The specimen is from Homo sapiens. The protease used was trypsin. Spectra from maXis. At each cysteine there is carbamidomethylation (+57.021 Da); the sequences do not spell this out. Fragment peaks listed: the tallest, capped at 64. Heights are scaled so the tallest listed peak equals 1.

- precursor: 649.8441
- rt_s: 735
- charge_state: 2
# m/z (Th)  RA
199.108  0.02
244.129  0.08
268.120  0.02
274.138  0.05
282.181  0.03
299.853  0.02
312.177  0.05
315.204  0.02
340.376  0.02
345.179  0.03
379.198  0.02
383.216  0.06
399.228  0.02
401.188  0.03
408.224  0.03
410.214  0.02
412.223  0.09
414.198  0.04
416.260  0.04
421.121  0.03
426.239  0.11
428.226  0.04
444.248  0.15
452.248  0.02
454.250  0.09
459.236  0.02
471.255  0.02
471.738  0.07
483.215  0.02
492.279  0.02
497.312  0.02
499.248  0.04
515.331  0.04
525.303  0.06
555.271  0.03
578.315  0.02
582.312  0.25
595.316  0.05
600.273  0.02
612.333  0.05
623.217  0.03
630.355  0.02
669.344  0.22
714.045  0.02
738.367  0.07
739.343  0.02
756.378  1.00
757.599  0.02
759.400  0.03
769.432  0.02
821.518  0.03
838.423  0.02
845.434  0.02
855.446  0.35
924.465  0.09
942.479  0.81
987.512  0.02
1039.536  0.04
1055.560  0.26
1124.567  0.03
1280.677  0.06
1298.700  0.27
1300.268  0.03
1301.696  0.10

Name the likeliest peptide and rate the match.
{"SGVLSVSSGAAAHR": "99%"}

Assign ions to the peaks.
244.129 b3; 274.138 internal-SVS; 312.177 y2; 383.216 y3; 426.239 b5-H2O; 428.226 y9^2+; 444.248 b5; 454.250 y4; 471.738 y10^2+; 525.303 b6-H2O; 582.312 y6; 612.333 b7-H2O; 630.355 b7; 669.344 y7; 738.367 y8-H2O; 739.343 y8-NH3; 756.378 y8; 838.423 y9-NH3; 845.434 b10; 855.446 y9; 924.465 y10-H2O; 942.479 y10; 987.512 b12; 1055.560 y11; 1124.567 b13

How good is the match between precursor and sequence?
The calculated value is m/z 649.8442, and the resulting error is -0.2 ppm.